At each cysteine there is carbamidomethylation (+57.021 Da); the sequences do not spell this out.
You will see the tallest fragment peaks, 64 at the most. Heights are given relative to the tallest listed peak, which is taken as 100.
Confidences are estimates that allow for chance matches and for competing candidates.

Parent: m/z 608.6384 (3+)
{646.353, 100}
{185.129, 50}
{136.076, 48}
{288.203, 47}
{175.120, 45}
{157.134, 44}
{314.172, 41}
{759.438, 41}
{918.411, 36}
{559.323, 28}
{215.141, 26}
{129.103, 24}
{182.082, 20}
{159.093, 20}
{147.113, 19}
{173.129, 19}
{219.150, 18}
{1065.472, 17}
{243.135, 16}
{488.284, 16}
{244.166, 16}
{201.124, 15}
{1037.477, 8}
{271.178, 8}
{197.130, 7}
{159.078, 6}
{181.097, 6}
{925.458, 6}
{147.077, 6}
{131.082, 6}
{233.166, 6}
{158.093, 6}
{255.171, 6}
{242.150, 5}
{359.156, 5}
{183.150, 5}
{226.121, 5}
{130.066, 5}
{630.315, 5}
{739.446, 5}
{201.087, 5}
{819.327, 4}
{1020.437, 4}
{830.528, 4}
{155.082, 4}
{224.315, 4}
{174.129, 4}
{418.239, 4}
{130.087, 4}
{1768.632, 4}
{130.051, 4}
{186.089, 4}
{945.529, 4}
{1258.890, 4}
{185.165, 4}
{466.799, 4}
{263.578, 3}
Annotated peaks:
131.08: int. SA-CO
158.09: y(1)-NH3
159.08: int. SA
173.13: int. IS-CO
175.12: y(1)
201.09: int. AE
201.12: int. IS
215.14: int. EL-CO
219.15: a(2)
243.14: int. EL
271.18: y(2)-NH3
288.20: y(2)
314.17: int. AEL
359.16: int. SAAE
488.28: y(4)
559.32: y(5)
646.35: y(6)
759.44: y(7)
918.41: b(8)
945.53: y(9)-H2O
1037.48: a(9)
1065.47: b(9)
First choice: VFDRDNNGFISAAELR
Reliability: 0.90
Mods: none; Molecular formula: C79H122N24O26; Theoretical neutral mass: 1822.8962 Da; Protein: Calmodulin (SMACR_04466, A0A8S8ZUQ1); Residues: 92-107; Order not shown by the fragments: V1-G8, A13-E14

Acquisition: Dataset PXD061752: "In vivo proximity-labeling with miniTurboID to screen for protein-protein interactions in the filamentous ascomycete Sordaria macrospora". The sample was taken from Sordaria macrospora. Proximity labeling (BioID) with a smaller miniTurboID biotin ligase was tested in the filamentous fungus Sordaria macrospora, using the STRIPAK interactor SCI1 as bait. Strains expressing SCI1-TurboID, SCI1-miniTurboID (complementing a sci1 deletion) or free TurboID (control) were grown in three biological replicates, and biotinylated proteins were enriched and identified by label-free LC-MS. The sample: material: mycelium, biotin affinity-enriched proteins; medium: Biomalt maize medium. Enzyme used for proteolysis: trypsin. What were the spectra measured on? Q Exactive HF. These are deconvoluted peaks, so an ion of higher charge, the precursor included, can appear at its 1+ m/z.